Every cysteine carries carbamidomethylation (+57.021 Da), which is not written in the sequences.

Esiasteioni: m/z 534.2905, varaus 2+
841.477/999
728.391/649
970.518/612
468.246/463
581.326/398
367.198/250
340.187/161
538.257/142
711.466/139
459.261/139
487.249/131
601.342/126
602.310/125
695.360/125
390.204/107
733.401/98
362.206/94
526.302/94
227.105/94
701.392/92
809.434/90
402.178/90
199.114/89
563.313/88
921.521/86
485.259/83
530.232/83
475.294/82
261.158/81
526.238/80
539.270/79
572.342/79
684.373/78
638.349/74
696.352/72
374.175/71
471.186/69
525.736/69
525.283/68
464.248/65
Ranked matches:
* PELFLTYGK (confidence 0.99)
Formula: C52H78N10O14
Theoretical neutral mass: 1066.5699 Da
Precursor error: -3.2 ppm
Matched intensity: 67%
Bond coverage: 6 of 8
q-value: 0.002
Precursor neutral mass: 1066.566 Da
Order not shown by the fragments: Y7-K9
Marked peaks: y7 841.477 | y6 728.391 | y8 970.518 | y4 468.246 | y5 581.326 | y3 367.198 | b3 340.187 | a4 459.261 | b4 487.249 | internal ELF 390.204 | internal FLT 362.206 | b2 227.105 | b6 701.392 | y5-H2O 563.313 | internal LF 261.158 | precursor-H2O^2 525.283

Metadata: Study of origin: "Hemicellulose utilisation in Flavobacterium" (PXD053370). The analysed material came from Flavobacterium sp. F52. Recorded for this sample: strain: DSM2064 (UW101); material: whole cells; medium: minimal A medium with xyloglucan. Protein digestion was performed with trypsin. Instrument for these spectra: Orbitrap Fusion.